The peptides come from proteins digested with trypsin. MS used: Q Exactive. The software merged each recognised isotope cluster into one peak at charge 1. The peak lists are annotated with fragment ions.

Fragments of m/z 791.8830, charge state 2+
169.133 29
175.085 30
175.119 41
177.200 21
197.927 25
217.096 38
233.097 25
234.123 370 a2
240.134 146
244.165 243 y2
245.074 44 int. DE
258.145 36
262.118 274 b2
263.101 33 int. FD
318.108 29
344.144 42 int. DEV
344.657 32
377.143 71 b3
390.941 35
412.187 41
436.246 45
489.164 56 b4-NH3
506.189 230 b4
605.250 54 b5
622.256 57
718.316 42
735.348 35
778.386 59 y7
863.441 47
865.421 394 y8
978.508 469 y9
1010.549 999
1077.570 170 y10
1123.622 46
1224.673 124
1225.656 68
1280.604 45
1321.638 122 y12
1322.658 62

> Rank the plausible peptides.
NFDEVISCFANVPK
Probability correct: 99%